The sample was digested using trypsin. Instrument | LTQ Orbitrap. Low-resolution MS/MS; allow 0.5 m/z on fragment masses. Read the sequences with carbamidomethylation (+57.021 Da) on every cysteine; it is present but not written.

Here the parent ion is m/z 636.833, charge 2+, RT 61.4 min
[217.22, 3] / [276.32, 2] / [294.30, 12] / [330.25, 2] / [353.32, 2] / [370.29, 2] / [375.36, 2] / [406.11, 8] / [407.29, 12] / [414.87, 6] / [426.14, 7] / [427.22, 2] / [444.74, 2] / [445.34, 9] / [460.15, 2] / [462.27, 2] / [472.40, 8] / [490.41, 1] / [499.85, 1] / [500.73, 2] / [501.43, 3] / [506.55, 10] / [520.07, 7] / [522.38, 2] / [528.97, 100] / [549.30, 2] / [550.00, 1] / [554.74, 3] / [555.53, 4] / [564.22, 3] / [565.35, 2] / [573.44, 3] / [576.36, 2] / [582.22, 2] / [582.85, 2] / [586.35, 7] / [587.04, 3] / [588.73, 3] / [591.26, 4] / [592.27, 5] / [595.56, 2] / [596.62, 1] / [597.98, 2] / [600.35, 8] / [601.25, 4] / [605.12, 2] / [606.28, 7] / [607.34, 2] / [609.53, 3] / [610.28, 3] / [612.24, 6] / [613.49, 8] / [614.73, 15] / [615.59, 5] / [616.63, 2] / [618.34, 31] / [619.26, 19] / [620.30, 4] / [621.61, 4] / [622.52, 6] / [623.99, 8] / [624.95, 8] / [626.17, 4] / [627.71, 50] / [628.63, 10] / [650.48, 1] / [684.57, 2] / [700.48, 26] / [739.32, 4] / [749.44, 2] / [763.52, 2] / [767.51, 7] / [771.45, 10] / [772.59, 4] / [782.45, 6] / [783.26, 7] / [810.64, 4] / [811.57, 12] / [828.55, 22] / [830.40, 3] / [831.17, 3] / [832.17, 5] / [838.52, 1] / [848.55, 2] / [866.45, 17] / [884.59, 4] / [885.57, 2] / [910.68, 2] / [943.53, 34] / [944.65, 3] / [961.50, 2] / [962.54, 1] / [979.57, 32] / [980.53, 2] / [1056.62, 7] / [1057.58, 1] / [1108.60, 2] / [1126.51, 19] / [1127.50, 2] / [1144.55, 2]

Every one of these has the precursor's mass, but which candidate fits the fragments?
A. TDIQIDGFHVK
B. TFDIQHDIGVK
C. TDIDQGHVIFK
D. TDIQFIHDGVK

Final answer: C, TDIDQGHVIFK. Ion matches (b and y): 11 for A, 4 for B, 21 for C and 11 for D.

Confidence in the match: 99%
Interpreted peaks: 217.22 = b2, 276.32 = y2-H2O, 294.30 = y2, 330.25 = b3, 407.29 = y3, 445.34 = b4, 506.55 = y4, 528.97 = y9²⁺, 573.44 = b5, 586.35 = y10²⁺, 612.24 = b6-H2O, 627.71 = parent-H2O²⁺, 700.48 = y6, 767.51 = b7, 811.57 = y7-NH3, 828.55 = y7, 848.55 = b8-H2O, 866.45 = b8, 943.53 = y8, 944.65 = y8 iso1, 979.57 = b9, 980.53 = b9 iso1, 1056.62 = y9, 1057.58 = y9 iso1, 1126.51 = b10, 1127.50 = b10 iso1